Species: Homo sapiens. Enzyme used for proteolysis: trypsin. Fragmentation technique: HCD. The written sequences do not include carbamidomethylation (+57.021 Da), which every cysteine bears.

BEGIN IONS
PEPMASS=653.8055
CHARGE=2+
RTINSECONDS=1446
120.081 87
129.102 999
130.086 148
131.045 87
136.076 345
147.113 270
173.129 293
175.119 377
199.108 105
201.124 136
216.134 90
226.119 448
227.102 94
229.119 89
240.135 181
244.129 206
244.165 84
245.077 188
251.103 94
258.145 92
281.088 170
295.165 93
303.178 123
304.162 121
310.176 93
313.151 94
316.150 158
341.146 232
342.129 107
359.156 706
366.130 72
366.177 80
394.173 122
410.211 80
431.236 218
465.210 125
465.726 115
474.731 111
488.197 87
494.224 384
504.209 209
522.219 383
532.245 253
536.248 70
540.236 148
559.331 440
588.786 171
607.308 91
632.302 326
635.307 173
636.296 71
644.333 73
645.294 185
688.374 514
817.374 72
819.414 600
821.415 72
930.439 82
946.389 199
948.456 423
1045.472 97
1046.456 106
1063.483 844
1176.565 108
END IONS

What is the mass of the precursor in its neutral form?
The expression (m/z − 1.00728) × 2 evaluates to 1305.596 Da.

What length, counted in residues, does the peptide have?
10 residues.

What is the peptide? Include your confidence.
{"[Carbamyl]-SLDEMEKQQR": "99%"}

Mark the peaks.
* 131.045 = b1
* 175.119 = y1
* 201.124 = int(LD-CO)
* 216.134 = a2
* 226.119 = b2-H2O
* 229.119 = int(LD)
* 240.135 = int(EK-H2O)
* 244.129 = b2
* 245.077 = int(DE)
* 258.145 = int(EK)
* 303.178 = y2
* 341.146 = b3-H2O
* 359.156 = b3
* 410.211 = y6(2+)
* 431.236 = y3
* 465.726 = y7-H2O(2+)
* 474.731 = y7(2+)
* 488.197 = b4
* 532.245 = y8(2+)
* 559.331 = y4
* 588.786 = y9(2+)
* 645.294 = prec-NH3(2+)
* 688.374 = y5
* 819.414 = y6
* 930.439 = y7-H2O
* 948.456 = y7
* 1045.472 = y8-H2O
* 1046.456 = y8-NH3
* 1063.483 = y8
* 1176.565 = y9